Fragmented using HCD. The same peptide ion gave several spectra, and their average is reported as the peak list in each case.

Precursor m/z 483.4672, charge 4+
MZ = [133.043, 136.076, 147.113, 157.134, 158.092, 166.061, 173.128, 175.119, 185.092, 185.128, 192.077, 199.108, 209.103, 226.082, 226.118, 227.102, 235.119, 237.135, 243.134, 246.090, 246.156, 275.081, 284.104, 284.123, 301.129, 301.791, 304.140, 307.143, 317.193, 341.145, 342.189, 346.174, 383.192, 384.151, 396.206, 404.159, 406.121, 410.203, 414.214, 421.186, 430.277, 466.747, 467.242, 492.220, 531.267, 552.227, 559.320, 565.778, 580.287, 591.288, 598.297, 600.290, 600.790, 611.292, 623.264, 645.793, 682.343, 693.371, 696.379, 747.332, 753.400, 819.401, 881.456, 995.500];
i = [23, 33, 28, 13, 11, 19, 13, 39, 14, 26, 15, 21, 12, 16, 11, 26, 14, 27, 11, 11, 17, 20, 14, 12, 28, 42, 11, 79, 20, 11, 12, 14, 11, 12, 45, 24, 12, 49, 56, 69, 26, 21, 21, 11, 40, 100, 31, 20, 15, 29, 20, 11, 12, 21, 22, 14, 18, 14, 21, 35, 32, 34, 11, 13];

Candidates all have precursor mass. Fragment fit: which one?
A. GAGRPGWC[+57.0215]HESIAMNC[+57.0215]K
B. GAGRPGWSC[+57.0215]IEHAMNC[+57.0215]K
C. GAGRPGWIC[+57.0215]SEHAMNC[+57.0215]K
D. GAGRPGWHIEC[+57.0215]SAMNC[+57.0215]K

Choose D, GAGRPGWHIEC[+57.0215]SAMNC[+57.0215]K. b and y ion matches: 7 for A, 7 for B, 7 for C and 11 for D.

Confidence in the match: 0.99
Interpreted peaks: 133.043 immonium C(cam), 147.113 y1, 158.092 a3, 307.143 y2, 342.189 b4, 404.159 y3-NH3, 406.121 internal MNC[+57.0215], 410.203 b8++, 421.186 y3, 466.747 b9++, 467.242 b9++ iso1, 531.267 b10++, 552.227 y4, 623.264 y5, 645.793 b12-H2O++, 682.343 b7, 819.401 b8